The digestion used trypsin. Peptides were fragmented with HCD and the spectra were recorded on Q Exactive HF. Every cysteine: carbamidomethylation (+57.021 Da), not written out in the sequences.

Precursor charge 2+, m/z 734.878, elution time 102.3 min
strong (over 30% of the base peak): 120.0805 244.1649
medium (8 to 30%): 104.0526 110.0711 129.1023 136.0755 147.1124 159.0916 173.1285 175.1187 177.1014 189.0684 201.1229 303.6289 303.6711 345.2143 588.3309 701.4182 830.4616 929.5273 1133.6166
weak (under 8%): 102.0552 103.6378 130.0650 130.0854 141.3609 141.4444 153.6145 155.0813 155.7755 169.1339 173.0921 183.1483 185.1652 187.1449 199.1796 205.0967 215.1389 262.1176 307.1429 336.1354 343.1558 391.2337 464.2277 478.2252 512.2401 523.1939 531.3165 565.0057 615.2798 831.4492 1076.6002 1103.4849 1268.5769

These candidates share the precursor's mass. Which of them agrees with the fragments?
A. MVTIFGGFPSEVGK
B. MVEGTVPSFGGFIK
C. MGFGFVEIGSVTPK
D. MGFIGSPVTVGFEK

C, that is, MGFGFVEIGSVTPK. Matched ions (b and y): 1 for A, 1 for B, 12 for C and 4 for D.

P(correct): 99%
Explained peaks: y1 (147.1124), y2 (244.1649), y3 (345.2143), y5 (531.3165), y6 (588.3309), y7 (701.4182), y8 (830.4616), y9 (929.5273), y10 (1076.6002), y11 (1133.6166), b2 (189.0684), b3 (336.1354), y1-H2O (129.1023), y1-NH3 (130.0854), int VT-CO (173.1285), int GF-CO (177.1014), int VT (201.1229), int GF (205.0967), int GFG (262.1176), imm(E) (102.0552), imm(M) (104.0526), imm(F) (120.0805)